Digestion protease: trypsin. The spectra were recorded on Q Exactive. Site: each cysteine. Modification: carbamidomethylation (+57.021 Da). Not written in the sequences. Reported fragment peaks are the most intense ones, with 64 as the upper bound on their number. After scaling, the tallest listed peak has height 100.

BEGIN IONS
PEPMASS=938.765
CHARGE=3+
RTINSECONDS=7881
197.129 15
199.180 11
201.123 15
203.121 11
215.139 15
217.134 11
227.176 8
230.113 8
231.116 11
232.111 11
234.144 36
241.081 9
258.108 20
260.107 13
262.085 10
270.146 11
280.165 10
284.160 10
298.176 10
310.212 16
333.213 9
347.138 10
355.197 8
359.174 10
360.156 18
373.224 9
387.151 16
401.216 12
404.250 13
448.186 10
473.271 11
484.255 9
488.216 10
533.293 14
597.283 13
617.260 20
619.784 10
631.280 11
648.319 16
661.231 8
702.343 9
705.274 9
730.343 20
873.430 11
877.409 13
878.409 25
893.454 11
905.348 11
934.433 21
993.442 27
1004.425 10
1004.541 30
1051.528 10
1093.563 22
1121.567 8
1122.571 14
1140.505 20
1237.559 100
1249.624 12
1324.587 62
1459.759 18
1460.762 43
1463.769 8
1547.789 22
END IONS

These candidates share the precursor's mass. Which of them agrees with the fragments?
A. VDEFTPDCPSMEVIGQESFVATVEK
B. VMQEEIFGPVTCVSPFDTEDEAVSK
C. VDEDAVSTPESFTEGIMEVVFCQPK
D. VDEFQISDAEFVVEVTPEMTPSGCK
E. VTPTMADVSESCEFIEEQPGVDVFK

VMQEEIFGPVTCVSPFDTEDEAVSK (B). Match counts for b and y ions: 0 for A, 17 for B, 0 for C, 1 for D and 3 for E.

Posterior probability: 99%
Matched peaks: 234.144: y2, 333.213: y3, 404.250: y4, 533.293: y5, 648.319: y6, 878.409: y8, 993.442: y9, 1140.505: y10, 1237.559: y11, 1324.587: y12, 231.116: b2, 359.174: b3, 488.216: b4, 617.260: b5, 730.343: b6, 877.409: b7, 934.433: b8, 203.121: a2, 197.129: int(PV), 201.123: int(VT), 230.113: int(QE-CO), 232.111: int(MQ-CO), 258.108: int(QE), 260.107: int(MQ), 262.085: int(TC), 280.165: int(PVT-H2O), 284.160: int(VSP), 298.176: int(PVT), 347.138: int(CVS), 355.197: int(GPVT), 360.156: int(PFD), 387.151: int(QEE), 401.216: int(FGPV), 448.186: int(TCVS), 705.274: int(PFDTED)